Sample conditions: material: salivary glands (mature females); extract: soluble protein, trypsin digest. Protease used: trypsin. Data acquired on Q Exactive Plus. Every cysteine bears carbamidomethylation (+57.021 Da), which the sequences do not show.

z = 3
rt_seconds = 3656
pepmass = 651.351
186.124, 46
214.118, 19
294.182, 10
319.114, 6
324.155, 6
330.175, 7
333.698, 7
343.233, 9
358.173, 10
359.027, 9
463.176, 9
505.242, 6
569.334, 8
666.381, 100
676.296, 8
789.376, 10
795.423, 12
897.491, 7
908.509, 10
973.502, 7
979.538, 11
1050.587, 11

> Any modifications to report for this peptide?
Modifications to report: none.

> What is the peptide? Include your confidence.
NVFDEAILAALEPPEPVK [near certain]

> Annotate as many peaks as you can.
343.233 y3, 569.334 y5, 666.381 y6, 333.698 y6++, 795.423 y7, 908.509 y8, 979.538 y9, 1050.587 y10, 214.118 b2, 676.296 b6, 789.376 b7, 973.502 b9, 186.124 a2, 324.155 int. EPP

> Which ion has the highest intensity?
The ion y6 accounts for m/z 666.381: the last 6 residues (PPEPVK), charge 1+.